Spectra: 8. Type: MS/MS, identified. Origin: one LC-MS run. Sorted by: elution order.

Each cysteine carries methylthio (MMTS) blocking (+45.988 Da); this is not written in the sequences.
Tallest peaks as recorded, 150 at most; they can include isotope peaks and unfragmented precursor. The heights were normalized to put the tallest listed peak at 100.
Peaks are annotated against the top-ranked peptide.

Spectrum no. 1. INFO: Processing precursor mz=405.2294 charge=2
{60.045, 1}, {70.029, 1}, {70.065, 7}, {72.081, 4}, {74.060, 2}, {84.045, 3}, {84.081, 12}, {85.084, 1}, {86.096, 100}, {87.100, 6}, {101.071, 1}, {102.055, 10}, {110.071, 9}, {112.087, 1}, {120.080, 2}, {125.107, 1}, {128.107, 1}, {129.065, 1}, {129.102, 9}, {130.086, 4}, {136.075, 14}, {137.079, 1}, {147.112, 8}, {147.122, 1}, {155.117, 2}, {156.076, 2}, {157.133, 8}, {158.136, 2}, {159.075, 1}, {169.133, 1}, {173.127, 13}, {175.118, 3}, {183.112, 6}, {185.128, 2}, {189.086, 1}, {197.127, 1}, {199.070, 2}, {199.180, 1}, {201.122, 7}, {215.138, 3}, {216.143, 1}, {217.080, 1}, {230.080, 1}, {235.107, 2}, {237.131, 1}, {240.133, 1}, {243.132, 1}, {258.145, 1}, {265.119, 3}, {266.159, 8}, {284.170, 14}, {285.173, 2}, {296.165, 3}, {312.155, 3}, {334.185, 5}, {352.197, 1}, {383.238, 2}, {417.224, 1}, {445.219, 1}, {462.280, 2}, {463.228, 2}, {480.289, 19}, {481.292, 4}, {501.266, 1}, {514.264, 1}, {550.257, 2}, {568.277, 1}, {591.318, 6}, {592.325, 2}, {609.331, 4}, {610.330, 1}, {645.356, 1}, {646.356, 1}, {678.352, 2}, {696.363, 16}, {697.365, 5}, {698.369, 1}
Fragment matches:
* 60.045 = Imm-S
* 70.065 = Imm-P
* 72.081 = Imm-V
* 84.045 = Imm-E-H2O
* 84.081 = Imm-K-NH3
* 85.084 = Imm-K-NH3 13C
* 86.096 = Imm-L/I
* 87.100 = Imm-L/I 13C
* 102.055 = Imm-E
* 110.071 = Imm-H
* 129.102 = y1-H2O
* 130.086 = y1-NH3
* 147.112 = y1
* 169.133 = int(PV-CO)
* 173.127 = a2
* 183.112 = b2-H2O
* 189.086 = int(SE-CO)
* 197.127 = int(PV)
* 199.070 = int(SE-H2O)
* 201.122 = b2
* 217.080 = int(SE)
* 237.131 = int(VH)
* 266.159 = y2-H2O
* 284.170 = y2
* 285.173 = y2 13C
* 296.165 = y5-H2O 2+
* 312.155 = b3-H2O
* 334.185 = int(PVH)
* 383.238 = y3
* 462.280 = y4-H2O
* 463.228 = int(EPVH)
* 480.289 = y4
* 481.292 = y4 13C
* 591.318 = y5-H2O
* 592.325 = y5-H2O 13C
* 609.331 = y5
* 610.330 = y5 13C
* 678.352 = y6-H2O
* 696.363 = y6
* 697.365 = y6 13C
* 698.369 = y6 13C2
Best match: LSEPVHK, 99%

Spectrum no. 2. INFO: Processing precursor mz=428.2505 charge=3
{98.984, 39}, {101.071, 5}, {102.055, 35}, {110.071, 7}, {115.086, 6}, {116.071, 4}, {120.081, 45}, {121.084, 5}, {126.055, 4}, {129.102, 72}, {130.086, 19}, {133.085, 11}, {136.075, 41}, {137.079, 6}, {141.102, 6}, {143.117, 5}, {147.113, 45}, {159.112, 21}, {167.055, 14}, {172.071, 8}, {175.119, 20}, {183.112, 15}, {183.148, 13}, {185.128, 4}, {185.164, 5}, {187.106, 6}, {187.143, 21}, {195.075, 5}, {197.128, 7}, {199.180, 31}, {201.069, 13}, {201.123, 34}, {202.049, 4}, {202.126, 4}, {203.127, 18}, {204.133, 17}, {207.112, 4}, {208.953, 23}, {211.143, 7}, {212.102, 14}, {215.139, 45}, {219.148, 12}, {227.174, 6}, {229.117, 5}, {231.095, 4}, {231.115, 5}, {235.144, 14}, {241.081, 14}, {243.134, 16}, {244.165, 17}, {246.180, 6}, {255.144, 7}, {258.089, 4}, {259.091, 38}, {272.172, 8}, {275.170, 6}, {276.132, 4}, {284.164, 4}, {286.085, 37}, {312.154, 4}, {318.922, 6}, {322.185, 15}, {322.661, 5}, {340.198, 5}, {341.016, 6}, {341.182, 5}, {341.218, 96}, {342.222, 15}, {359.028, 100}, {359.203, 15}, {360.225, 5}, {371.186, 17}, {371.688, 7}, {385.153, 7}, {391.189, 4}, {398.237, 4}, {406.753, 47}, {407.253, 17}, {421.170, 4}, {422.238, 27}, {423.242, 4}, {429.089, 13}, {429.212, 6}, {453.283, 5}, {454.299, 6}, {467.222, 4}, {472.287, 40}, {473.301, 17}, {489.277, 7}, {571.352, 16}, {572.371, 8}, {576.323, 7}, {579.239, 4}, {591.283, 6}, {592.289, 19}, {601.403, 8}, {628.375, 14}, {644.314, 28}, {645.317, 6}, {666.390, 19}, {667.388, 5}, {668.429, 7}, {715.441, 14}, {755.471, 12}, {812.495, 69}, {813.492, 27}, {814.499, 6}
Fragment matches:
* 102.055 = Imm-E
* 129.102 = y1-H2O
* 130.086 = y1-NH3
* 147.113 = y1
* 215.139 = a2
* 243.134 = b2
* 246.180 = y2
* 360.225 = y3
* 398.237 = y7-NH3 2+
* 406.753 = y7 2+
* 407.253 = y7 2+ 13C
* 473.301 = y4
* 576.323 = y10-H2O 2+
* 601.403 = y5
* 715.441 = y6
* 812.495 = y7
* 813.492 = y7 13C
* 814.499 = y7 13C2
Best match: LEEVPNKLNVK, 99%

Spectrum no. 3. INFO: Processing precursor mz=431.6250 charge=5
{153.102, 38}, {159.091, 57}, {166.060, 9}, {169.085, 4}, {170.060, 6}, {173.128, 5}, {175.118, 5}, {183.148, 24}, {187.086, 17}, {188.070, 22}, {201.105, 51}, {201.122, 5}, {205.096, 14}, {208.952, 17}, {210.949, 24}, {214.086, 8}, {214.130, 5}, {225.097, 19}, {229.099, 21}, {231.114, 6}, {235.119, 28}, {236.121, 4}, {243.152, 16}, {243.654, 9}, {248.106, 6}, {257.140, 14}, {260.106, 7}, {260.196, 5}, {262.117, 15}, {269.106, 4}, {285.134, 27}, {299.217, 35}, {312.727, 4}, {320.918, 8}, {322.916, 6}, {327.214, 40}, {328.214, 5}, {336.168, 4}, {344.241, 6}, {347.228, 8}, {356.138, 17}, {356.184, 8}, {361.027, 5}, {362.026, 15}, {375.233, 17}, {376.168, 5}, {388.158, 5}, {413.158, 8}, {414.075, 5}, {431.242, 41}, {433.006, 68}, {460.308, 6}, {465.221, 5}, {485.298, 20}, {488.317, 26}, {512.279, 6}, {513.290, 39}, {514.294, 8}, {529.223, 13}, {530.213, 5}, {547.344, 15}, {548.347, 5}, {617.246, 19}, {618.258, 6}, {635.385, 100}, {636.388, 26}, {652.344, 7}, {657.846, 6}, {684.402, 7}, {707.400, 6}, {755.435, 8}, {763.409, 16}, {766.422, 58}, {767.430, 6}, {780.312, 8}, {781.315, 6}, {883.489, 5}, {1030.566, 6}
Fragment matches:
* 260.196 = y2
* 336.168 = b3
* 347.228 = y3
* 460.308 = y4
* 465.221 = b4-H2O
* 547.344 = y5
* 548.347 = y5 13C
* 657.846 = y11 2+
* 684.402 = y6
* 755.435 = y7
* 883.489 = y8
* 1030.566 = y9
Best match: TPHFM[+15.9949]PIFHFQAHSLSIK, 90%

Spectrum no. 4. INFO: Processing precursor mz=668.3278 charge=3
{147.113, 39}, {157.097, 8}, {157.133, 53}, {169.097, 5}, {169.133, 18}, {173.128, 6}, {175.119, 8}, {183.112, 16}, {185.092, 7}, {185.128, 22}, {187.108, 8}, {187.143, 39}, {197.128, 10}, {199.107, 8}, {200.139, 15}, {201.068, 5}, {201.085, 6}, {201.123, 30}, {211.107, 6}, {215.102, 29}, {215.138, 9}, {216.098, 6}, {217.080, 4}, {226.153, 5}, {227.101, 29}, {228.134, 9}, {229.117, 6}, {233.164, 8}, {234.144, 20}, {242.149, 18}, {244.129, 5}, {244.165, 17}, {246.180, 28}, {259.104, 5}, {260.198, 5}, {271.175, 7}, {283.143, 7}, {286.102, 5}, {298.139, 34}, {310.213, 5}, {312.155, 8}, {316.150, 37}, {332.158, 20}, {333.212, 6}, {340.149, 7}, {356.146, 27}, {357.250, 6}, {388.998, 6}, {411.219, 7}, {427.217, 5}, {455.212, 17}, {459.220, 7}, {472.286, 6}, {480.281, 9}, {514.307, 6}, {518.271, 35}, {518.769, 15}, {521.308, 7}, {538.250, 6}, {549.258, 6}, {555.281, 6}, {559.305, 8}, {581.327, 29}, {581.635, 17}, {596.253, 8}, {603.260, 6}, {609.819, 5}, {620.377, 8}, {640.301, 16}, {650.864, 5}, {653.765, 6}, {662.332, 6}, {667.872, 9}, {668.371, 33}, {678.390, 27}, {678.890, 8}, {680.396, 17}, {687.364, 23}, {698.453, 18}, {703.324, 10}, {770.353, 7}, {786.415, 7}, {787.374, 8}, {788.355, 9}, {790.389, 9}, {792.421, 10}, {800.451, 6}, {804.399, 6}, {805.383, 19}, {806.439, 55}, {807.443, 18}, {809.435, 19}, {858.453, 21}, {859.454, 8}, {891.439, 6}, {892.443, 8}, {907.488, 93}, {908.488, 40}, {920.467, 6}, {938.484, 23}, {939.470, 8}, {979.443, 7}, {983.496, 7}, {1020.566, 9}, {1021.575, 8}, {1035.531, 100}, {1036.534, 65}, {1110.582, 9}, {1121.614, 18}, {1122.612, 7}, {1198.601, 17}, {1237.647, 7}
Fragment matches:
* 147.113 = y1
* 157.133 = a2
* 185.128 = b2
* 234.144 = y2
* 244.165 = a3
* 259.104 = int(SGN)
* 333.212 = y3
* 356.146 = int(PEE)
* 455.212 = int(PEEV)
* 480.281 = y4
* 518.271 = y9 2+
* 518.769 = y9 2+ 13C
* 581.327 = y5
* 640.301 = b7-H2O
* 680.396 = y6
* 703.324 = int(PEEVTF)
* 787.374 = b8-H2O
* 788.355 = b8-NH3
* 805.383 = b8
* 809.435 = y7
* 920.467 = y8-H2O
* 938.484 = y8
* 1035.531 = y9
* 1036.534 = y9 13C
* 1198.601 = y10
Best match: ALSGNSQFYPEEVTFVSK, 99%

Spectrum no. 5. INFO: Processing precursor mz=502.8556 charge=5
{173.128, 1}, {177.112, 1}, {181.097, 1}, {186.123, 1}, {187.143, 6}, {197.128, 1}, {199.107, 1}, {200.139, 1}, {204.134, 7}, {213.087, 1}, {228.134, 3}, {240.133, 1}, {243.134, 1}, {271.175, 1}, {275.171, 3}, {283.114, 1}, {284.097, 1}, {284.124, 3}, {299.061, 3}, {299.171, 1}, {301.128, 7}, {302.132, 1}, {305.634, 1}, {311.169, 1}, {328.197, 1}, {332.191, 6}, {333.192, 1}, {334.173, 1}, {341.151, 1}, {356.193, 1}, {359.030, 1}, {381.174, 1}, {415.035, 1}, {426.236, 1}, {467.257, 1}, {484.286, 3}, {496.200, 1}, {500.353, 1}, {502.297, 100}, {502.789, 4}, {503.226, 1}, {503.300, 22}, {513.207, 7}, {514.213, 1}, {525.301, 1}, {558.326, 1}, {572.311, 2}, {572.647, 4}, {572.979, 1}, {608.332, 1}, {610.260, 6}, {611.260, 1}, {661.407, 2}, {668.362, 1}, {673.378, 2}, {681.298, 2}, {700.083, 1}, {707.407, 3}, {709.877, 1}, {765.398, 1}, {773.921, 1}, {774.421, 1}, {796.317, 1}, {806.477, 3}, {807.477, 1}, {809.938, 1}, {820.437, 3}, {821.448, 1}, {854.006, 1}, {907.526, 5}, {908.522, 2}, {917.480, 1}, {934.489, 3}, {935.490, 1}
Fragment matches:
* 283.114 = b2-H2O
* 284.124 = int(DPA)
* 301.128 = b2
* 302.132 = b2 13C
* 305.634 = b5 2+
* 341.151 = b6 2+
* 381.174 = int(PDPA)
* 426.236 = int(PAKE)
* 496.200 = int(PDPAD)
* 513.207 = b4
* 514.213 = b4 13C
* 572.311 = y14 3+
* 572.647 = y14 3+ 13C
* 572.979 = y14 3+ 13C2
* 610.260 = b5
* 611.260 = b5 13C
* 668.362 = int(PAKELE)
* 673.378 = y5
* 681.298 = b6
* 709.877 = y11 2+
* 765.398 = y12-NH3 2+
* 773.921 = y12 2+
* 774.421 = y12 2+ 13C
* 796.317 = b7
* 820.437 = y6
* 821.448 = y6 13C
* 934.489 = y7
* 935.490 = y7 13C
Best match: YHPDPADPAKELELNFSRPWK, 99%

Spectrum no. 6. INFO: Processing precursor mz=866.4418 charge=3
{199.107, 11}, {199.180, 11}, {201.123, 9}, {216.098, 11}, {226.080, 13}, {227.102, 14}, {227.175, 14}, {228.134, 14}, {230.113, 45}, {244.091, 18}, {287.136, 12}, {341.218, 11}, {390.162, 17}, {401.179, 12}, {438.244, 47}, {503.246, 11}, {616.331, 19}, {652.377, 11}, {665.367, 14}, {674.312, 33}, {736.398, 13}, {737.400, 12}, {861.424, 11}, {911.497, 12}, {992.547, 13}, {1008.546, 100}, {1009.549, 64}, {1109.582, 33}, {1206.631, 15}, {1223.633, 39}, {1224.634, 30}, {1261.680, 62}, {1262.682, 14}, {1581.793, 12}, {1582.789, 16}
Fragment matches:
* 199.107 = int(TP)
* 199.180 = int(LI-CO)
* 216.098 = int(NT)
* 227.102 = int(PE)
* 227.175 = int(LI)
* 228.134 = int(NI)
* 230.113 = b2
* 287.136 = b3
* 390.162 = int(PEY)
* 401.179 = b4
* 438.244 = y4
* 503.246 = int(PEYL)
* 616.331 = int(PEYLI)
* 652.377 = y6
* 911.497 = y9
* 1008.546 = y10
* 1009.549 = y10 13C
* 1109.582 = y11
* 1206.631 = y12-NH3
* 1223.633 = y12
* 1224.634 = y12 13C
* 1581.793 = y15
* 1582.789 = y15 13C
Best match: TQGNPEYLIMNINTPSTATIGPHK, 90%

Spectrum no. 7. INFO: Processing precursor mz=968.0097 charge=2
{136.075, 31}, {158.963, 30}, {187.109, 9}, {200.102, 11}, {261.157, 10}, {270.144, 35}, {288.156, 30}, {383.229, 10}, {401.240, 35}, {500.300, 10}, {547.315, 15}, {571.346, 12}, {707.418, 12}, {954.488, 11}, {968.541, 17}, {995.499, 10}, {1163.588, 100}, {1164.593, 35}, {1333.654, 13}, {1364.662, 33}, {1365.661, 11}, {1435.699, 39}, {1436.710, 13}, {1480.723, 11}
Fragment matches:
* 270.144 = b3-H2O
* 288.156 = b3
* 383.229 = b4-H2O
* 401.240 = b4
* 500.300 = b5
* 571.346 = b6
* 995.499 = y9
* 1163.588 = y11
* 1164.593 = y11 13C
* 1364.662 = y13
* 1365.661 = y13 13C
* 1435.699 = y14
* 1436.710 = y14 13C
Best match: SSLLVASNPAFASDVELSK, 90%

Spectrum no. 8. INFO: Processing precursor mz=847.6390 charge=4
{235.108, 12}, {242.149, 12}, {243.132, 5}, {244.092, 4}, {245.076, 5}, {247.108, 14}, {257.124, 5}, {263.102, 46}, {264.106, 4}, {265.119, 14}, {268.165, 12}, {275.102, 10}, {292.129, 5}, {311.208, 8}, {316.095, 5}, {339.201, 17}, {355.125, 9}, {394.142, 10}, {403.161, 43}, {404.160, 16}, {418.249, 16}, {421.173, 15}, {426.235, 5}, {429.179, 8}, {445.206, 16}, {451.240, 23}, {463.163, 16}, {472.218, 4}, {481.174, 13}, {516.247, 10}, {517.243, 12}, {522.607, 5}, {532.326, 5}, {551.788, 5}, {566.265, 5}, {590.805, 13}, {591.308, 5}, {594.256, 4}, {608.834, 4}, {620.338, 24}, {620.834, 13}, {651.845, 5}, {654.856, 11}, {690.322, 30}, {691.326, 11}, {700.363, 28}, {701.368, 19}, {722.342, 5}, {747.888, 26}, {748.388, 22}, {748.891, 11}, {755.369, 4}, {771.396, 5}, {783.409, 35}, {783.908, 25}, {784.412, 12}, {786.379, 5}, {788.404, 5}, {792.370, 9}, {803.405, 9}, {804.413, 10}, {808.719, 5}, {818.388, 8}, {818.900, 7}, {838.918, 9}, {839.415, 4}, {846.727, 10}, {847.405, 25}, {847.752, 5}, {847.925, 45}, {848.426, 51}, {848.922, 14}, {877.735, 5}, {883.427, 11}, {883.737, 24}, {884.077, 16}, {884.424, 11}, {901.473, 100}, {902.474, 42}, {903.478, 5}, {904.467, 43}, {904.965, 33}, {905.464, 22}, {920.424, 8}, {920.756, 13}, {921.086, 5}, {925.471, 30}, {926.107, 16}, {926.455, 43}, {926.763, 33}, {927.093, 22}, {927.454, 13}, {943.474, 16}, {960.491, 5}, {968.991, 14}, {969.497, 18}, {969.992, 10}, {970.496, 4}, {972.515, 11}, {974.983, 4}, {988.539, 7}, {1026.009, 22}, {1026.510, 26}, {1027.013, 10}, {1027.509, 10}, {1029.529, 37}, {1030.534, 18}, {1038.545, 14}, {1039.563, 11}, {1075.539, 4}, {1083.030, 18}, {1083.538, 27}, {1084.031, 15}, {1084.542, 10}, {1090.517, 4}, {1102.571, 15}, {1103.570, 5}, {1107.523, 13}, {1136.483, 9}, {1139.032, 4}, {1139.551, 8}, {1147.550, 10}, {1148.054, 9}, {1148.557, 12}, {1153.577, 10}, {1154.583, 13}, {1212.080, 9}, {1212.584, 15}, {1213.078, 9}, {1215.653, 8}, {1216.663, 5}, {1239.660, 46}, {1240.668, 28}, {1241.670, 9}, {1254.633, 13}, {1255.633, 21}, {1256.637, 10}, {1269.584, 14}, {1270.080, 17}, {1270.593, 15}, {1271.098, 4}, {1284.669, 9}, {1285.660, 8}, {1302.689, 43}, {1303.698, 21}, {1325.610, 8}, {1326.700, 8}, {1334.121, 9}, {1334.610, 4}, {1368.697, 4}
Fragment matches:
* 235.108 = a2
* 263.102 = b2
* 264.106 = b2 13C
* 394.142 = b3
* 418.249 = y6 2+
* 463.163 = b4-H2O
* 481.174 = b4
* 522.607 = y13 3+
* 532.326 = y4
* 566.265 = a5
* 590.805 = y9 2+
* 591.308 = y9 2+ 13C
* 594.256 = b5
* 654.856 = y10 2+
* 747.888 = y12 2+
* 748.388 = y12 2+ 13C
* 748.891 = y12 2+ 13C2
* 783.409 = y13 2+
* 783.908 = y13 2+ 13C
* 784.412 = y13 2+ 13C2
* 838.918 = y14-H2O 2+
* 839.415 = y14-H2O 2+ 13C
* 904.467 = y15 2+
* 904.965 = y15 2+ 13C
* 905.464 = y15 2+ 13C2
* 968.991 = y16 2+
* 969.497 = y16 2+ 13C
* 969.992 = y16 2+ 13C2
* 970.496 = y16 2+ 13C3
* 1026.009 = y17 2+
* 1026.510 = y17 2+ 13C
* 1027.013 = y17 2+ 13C2
* 1027.509 = y17 2+ 13C3
* 1083.030 = y18 2+
* 1083.538 = y18 2+ 13C
* 1084.031 = y18 2+ 13C2
* 1084.542 = y18 2+ 13C3
* 1139.032 = y19-NH3 2+
* 1147.550 = y19 2+
* 1148.054 = y19 2+ 13C
* 1148.557 = y19 2+ 13C2
* 1212.080 = y20 2+
* 1212.584 = y20 2+ 13C
* 1213.078 = y20 2+ 13C2
* 1269.584 = y21 2+
* 1270.080 = y21 2+ 13C
* 1270.593 = y21 2+ 13C2
* 1271.098 = y21 2+ 13C3
Best match: FDMSLQQDEENNELEAGEKSEEFRPFIR, 99%

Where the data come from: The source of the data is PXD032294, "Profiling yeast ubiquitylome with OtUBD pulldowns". Organism(s): Saccharomyces cerevisiae. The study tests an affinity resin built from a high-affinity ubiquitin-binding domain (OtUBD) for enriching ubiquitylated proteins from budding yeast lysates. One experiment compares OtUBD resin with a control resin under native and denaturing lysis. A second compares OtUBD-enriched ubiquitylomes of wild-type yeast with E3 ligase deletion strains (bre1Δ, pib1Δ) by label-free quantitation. Sample conditions: material: whole cell lysate, affinity pulldown eluate; medium: YPD; time: mid-exponential phase. The digesting enzyme was trypsin. Data acquired on Q Exactive.